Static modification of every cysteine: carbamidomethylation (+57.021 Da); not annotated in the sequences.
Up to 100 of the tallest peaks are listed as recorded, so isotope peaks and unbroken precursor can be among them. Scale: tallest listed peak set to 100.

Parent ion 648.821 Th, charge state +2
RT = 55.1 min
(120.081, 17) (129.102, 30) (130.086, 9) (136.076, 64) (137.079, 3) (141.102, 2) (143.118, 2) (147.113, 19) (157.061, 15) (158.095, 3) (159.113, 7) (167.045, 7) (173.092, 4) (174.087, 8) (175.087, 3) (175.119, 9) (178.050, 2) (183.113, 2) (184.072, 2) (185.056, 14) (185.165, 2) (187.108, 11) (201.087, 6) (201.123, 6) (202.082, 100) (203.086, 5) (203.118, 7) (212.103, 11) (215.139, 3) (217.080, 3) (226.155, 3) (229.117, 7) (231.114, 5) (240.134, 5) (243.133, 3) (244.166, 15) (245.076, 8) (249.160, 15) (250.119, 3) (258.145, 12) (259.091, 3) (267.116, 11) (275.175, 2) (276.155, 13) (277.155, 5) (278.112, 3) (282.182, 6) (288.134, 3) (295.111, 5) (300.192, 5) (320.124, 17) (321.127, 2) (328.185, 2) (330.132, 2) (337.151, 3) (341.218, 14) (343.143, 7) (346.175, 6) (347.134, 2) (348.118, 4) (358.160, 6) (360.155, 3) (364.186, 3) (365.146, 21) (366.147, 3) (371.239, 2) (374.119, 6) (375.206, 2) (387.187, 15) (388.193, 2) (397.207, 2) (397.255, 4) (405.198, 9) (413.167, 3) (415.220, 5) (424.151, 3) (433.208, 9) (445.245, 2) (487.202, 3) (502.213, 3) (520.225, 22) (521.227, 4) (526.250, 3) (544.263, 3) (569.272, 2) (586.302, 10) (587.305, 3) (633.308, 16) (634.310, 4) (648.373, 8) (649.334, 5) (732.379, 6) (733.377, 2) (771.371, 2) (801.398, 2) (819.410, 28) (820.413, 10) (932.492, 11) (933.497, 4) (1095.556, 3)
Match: SNYISVIDEEK
Confidence: secure
Mods: none
Theoretical neutral mass: 1295.6245 Da
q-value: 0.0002
Measured neutral mass: 1295.627 Da
Order not shown by the fragments: S1-N2
Peak annotations: y1-H2O+ = 129.102; y1-NH3+ = 130.086; immonium Y = 136.076; immonium Y M+1 = 137.079; y1+ = 147.113; internal-SV-CO = 159.113; a2+ = 174.087; internal-IS-H2O = 183.113; b2-H2O+ = 184.072; b2-NH3+ = 185.056; internal-SV = 187.108; internal-IS = 201.123; b2+ = 202.082; b2+ M+1 = 203.086; internal-DE-CO = 217.080; internal-ID = 229.117; internal-DE = 245.076; internal-YI-CO = 249.160; internal-NY-CO = 250.119; y2-H2O+ = 258.145; internal-EE = 259.091; y2+ = 276.155; internal-YI = 277.155; internal-NY = 278.112; internal-ISV-H2O = 282.182; internal-ISV = 300.192; internal-VID = 328.185; a3+ = 337.151; internal-YIS-H2O = 346.175; b3-H2O+ = 347.134; b3-NH3+ = 348.118; internal-IDE = 358.160; internal-YIS = 364.186; b3+ = 365.146; b3+ M+1 = 366.147; internal-DEE = 374.119; y3-H2O+ = 387.187; y3-H2O+ M+1 = 388.193; y3+ = 405.198; internal-SVID = 415.220; internal-IDEE = 487.202; y4-H2O+ = 502.213; y4+ = 520.225; y4+ M+1 = 521.227; y5+ = 633.308; y5+ M+1 = 634.310; y6+ = 732.379; y6+ M+1 = 733.377; y7-H2O+ = 801.398; y7+ = 819.410; y7+ M+1 = 820.413; y8+ = 932.492; y8+ M+1 = 933.497; y9+ = 1095.556

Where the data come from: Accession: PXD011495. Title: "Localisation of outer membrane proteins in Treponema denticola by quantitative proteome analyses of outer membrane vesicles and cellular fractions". The analysed material came from Treponema denticola ATCC 35405. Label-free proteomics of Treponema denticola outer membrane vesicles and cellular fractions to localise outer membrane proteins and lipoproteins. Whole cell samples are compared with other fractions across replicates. The digest was prepared with trypsin. The instrument in this experiment was Q Exactive.